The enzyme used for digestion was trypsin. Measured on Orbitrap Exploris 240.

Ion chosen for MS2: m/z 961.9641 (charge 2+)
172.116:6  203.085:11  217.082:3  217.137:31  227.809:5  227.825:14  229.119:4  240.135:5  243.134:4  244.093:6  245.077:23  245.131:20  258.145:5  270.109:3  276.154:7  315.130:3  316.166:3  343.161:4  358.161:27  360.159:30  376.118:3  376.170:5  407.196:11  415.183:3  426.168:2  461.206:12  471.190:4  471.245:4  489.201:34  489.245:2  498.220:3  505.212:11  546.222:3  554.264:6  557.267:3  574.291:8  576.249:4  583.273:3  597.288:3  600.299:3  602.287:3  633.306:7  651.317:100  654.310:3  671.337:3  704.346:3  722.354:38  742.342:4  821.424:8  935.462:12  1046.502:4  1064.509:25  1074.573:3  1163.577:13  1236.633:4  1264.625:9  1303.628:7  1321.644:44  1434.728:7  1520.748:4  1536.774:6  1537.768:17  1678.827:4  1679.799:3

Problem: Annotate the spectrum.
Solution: [(276.154, "y2"), (407.196, "y3"), (554.264, "y4"), (651.317, "y5"), (722.354, "y6"), (821.424, "y7"), (935.462, "y8"), (1064.509, "y9"), (1163.577, "y10"), (1264.625, "y11"), (1321.644, "y12"), (1434.728, "y13"), (245.131, "b2"), (360.159, "b3"), (489.201, "b4"), (602.287, "b5"), (258.145, "y2-H2O"), (633.306, "y5-H2O"), (704.346, "y6-H2O"), (1046.502, "y9-H2O"), (1303.628, "y12-H2O"), (471.190, "b4-H2O"), (742.342, "b7-H2O"), (217.137, "a2"), (461.206, "a4"), (574.291, "a5"), (217.082, "internal DE-CO"), (229.119, "internal LD"), (243.134, "internal EI"), (244.093, "internal EN"), (245.077, "internal DE"), (316.166, "internal APF"), (343.161, "internal VEN"), (358.161, "internal LDE"), (376.170, "internal PFM"), (415.183, "internal DEIG"), (471.245, "internal LDEI"), (505.212, "internal PFME")]

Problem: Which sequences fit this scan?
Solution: MLDEIGTVENVAPFMEK [99%]

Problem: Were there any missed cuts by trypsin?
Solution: No site was missed.

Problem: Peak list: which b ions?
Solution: b2, b3, b4 and b5.

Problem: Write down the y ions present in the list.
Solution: y2, y3, y4, y5, y6, y7, y8, y9, y10, y11, y12 and y13.